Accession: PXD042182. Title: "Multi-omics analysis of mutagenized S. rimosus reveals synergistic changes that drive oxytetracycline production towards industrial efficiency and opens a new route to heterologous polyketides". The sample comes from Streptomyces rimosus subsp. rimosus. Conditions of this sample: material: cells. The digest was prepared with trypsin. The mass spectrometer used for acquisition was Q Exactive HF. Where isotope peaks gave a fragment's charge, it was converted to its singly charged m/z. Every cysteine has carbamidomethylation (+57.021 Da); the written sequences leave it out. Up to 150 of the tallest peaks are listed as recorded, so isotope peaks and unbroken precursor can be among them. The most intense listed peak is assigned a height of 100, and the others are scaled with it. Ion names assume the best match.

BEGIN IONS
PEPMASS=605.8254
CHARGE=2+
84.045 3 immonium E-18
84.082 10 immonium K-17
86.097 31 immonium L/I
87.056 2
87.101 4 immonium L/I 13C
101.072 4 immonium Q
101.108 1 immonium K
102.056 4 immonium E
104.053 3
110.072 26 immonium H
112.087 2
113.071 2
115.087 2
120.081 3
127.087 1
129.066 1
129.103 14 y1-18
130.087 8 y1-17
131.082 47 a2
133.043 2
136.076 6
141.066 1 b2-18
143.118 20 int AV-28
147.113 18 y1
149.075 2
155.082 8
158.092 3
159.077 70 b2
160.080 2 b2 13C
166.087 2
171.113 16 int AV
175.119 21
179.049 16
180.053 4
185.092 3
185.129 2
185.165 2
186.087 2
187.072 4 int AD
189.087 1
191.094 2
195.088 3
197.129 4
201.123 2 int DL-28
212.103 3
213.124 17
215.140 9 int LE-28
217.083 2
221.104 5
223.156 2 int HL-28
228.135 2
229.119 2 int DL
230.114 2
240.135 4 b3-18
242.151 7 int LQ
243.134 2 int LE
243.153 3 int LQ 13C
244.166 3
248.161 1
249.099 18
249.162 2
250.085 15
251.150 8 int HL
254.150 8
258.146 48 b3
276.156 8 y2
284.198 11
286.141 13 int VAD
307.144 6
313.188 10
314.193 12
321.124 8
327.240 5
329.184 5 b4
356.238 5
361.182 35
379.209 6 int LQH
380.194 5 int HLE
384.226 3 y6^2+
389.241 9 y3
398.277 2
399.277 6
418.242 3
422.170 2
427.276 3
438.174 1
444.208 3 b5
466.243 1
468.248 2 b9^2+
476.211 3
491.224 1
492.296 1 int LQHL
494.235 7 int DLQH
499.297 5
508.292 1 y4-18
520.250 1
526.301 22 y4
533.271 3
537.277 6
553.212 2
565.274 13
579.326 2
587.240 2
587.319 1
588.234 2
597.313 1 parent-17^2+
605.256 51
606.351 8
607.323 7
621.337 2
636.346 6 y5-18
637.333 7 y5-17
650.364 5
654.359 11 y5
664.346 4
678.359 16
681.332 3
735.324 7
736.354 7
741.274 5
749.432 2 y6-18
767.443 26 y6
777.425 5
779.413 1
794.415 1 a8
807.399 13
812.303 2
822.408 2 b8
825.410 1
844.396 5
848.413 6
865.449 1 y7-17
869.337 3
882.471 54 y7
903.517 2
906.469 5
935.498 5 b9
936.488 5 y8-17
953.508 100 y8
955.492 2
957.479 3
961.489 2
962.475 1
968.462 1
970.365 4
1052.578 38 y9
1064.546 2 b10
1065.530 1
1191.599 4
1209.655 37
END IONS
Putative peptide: SAVADLQHLEK
Confidence in the match: 0.99
Formula: C52H87N15O18
Theoretical neutral mass: 1209.6354 Da
Bonds covered: 9 of 10
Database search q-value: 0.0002
Protein match: NAD-specific glutamate dehydrogenase (gdhB2, A0ABY3Z564)
Position in protein: 579-589
Residues whose order the peaks leave open: S1-A2